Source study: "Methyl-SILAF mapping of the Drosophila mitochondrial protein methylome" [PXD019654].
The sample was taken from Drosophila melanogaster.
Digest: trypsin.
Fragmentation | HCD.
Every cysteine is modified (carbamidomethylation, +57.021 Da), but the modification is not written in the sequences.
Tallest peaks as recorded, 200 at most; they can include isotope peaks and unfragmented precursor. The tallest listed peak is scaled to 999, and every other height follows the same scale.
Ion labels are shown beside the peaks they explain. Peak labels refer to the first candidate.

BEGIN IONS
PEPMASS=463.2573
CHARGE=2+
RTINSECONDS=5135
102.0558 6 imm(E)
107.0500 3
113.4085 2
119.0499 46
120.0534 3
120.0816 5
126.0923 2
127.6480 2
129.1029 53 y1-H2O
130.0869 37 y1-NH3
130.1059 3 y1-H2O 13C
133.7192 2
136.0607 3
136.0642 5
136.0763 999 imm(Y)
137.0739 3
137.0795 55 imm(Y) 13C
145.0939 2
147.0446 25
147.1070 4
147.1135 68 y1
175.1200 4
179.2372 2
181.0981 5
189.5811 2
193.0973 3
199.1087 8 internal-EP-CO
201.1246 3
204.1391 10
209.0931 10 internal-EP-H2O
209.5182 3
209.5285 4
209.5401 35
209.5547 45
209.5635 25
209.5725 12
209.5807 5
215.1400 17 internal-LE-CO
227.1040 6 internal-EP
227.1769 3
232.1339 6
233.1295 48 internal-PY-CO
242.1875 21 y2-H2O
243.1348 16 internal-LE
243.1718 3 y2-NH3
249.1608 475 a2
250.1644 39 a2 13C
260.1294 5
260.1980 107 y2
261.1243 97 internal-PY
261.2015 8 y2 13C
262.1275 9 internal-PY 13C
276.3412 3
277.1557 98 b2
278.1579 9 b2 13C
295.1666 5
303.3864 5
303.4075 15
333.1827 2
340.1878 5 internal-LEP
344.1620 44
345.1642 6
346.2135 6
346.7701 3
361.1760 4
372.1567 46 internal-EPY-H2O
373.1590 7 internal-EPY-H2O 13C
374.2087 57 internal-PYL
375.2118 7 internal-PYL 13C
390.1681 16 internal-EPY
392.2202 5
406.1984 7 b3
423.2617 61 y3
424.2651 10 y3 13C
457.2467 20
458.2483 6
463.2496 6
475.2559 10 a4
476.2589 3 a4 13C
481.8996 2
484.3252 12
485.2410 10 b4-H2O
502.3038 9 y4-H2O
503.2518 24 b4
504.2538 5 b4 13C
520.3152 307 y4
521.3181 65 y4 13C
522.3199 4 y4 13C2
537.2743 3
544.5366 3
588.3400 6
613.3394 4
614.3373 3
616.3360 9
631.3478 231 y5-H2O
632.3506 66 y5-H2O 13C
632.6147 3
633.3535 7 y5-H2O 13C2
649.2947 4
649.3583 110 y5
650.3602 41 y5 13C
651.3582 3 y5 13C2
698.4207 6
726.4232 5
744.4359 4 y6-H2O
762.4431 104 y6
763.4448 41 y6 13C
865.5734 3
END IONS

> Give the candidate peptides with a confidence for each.
YLEPYLK
Est. probability: 0.99

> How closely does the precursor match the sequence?
The calculated m/z equals 463.2551; accordingly, the error equals +4.7 ppm.

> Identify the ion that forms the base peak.
m/z 136.0763 is assigned as imm(Y), that is, the immonium ion of tyrosine.